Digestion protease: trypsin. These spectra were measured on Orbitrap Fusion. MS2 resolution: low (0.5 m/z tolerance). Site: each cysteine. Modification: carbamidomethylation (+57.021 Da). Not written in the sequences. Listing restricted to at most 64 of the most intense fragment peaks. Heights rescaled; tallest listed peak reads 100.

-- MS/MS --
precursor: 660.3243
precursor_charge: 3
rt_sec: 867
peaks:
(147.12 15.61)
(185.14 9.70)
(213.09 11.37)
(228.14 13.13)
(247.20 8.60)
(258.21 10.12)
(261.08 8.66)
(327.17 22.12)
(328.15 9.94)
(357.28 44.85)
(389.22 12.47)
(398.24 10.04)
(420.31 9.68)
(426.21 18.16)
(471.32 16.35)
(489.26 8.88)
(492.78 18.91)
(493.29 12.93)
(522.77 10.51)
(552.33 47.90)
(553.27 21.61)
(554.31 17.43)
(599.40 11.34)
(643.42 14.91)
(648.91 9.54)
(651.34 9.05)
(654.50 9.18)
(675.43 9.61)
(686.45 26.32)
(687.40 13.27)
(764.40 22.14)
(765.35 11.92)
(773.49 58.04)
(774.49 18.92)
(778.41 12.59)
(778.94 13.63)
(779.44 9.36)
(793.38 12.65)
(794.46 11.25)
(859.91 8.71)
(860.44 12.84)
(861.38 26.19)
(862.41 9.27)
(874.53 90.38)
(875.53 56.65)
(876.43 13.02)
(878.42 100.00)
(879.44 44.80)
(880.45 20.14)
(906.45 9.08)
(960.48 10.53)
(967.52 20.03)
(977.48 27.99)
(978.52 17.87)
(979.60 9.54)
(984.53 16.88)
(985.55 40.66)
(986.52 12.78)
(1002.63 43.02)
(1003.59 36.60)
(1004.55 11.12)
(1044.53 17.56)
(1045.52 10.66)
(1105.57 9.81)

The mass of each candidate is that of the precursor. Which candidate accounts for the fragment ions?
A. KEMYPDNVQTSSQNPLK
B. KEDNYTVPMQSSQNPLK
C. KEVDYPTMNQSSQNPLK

A, which is KEMYPDNVQTSSQNPLK.

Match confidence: confident, 99%
Identified fragments: 147.12 y1, 258.21 b2, 357.28 y3, 389.22 b3, 471.32 y4, 489.26 b8(2+), 552.33 b4, 599.40 y5, 654.50 parent-18(3+), 686.45 y6, 687.40 y6 isotope, 764.40 b6, 765.35 b6 isotope, 773.49 y7, 774.49 y7 isotope, 860.44 b7-18 or b15(2+), 861.38 b7-17 or y15(2+), 874.53 y8, 875.53 y8 isotope, 878.42 b7, 879.44 b7 isotope, 977.48 b8, 978.52 b8 isotope, 985.55 y9-17, 986.52 y9-17 isotope, 1002.63 y9, 1105.57 b9